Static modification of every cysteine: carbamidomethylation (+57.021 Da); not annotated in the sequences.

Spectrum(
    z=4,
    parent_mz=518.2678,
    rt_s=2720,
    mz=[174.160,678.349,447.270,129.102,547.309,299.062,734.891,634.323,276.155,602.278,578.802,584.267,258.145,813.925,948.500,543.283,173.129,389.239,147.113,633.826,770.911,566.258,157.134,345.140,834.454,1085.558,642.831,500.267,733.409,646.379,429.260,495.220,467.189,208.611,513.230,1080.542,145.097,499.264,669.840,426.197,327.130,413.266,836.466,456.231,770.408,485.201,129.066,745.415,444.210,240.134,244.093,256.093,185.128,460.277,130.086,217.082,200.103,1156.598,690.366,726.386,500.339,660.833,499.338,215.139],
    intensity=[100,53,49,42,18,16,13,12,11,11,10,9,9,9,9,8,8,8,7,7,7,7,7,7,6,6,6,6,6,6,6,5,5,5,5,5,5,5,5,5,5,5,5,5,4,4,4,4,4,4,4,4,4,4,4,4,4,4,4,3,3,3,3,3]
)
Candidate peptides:
1) AGDTVSAIAQAHNTSVSAIEK, almost certain
Modifications: none
Calculated mass: 2069.0389 Da
Assigned peaks:
- 147.113: y1
- 276.155: y2
- 389.239: y3
- 460.277: y4
- 547.309: y5
- 646.379: y6
- 733.409: y7
- 834.454: y8
- 948.500: y9
- 1085.558: y10
- 543.283: y10++
- 1156.598: y11
- 578.802: y11++
- 642.831: y12++
- 678.349: y13++
- 734.891: y14++
- 770.408: y15++
- 813.925: y16++
- 129.066: b2
- 244.093: b3
- 345.140: b4
- 444.210: b5
- 602.278: b7
- 129.102: y1-H2O
- 130.086: y1-NH3
- 258.145: y2-H2O
- 633.826: y12-H2O++
- 634.323: y12-NH3++
- 669.840: y13-NH3++
- 327.130: b4-H2O
- 426.197: b5-H2O
- 513.230: b6-H2O
- 584.267: b7-H2O
- 157.134: internal AI-CO
- 185.128: internal AI
- 200.103: internal AQ
- 217.082: internal DT
- 770.911: y15++ iso1

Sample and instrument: Proteolysis was carried out with trypsin. Acquisition instrument: Q Exactive HF.